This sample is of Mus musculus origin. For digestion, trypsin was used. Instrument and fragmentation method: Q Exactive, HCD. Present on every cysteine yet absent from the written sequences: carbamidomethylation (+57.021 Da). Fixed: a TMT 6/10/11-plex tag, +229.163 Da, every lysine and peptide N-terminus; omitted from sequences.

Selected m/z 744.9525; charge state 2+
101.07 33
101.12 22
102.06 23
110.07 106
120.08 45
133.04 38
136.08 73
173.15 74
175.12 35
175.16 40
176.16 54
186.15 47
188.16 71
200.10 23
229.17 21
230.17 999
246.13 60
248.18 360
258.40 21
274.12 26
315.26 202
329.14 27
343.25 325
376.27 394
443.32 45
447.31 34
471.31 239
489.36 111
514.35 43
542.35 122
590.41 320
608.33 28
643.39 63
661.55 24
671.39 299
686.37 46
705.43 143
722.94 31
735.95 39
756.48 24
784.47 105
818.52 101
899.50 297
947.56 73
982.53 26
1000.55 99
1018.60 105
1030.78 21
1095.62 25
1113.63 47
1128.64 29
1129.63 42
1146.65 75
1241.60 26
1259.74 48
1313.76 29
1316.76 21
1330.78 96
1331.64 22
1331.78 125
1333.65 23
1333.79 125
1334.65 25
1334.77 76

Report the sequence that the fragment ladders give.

The precursor's neutral mass is 1487.890 Da, given m/z 744.9525 and charge 2+.

Beginning at water plus a proton (19.018), read the y ions from the C-terminus:
y1 376.27: +357.25 = K(+229.16)
y2 489.36: +113.09 = L/I
y3 590.41: +101.05 = T
y4 705.43: +115.02 = D
y5 818.52: +113.09 = L/I
y6 947.56: +129.04 = E
y7 1018.60: +71.04 = A
y8 1146.65: +128.05 = Q
The gap from the last y ion to the whole peptide (MH+) is 342.25, which corresponds to L/I with the terminal +229.16

From the N-terminus, the b series, with one proton (1.007) as its origin:
b1 343.25: +342.24 = L/I with the terminal +229.16
b2 471.31: +128.06 = Q
b3 542.35: +71.04 = A
b4 671.39: +129.04 = E
b5 784.47: +113.08 = L/I
b6 899.50: +115.03 = D
b7 1000.55: +101.05 = T
b8 1113.63: +113.08 = L/I
From the last b ion up to MH+ less water: 357.26 = K(+229.16)

Spectrum assigned to LQAEIDTLK (calc. 1487.896 Da). Note that the steps do not separate L from I.

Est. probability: 0.99
Identified fragments:
101.07: immonium Q
102.06: immonium E
200.10: internal-QA
230.17: intact tag
315.26: a1
329.14: internal-QAE
343.25: b1
376.27: y1
443.32: a2
471.31: b2
489.36: y2
514.35: a3
542.35: b3
590.41: y3
643.39: a4
671.39: b4
705.43: y4
735.95: p-18^2
756.48: a5
784.47: b5
818.52: y5
899.50: b6
947.56: y6
982.53: b7-18
1000.55: b7
1018.60: y7
1095.62: b8-18
1113.63: b8
1128.64: y8-18
1129.63: y8-17
1146.65: y8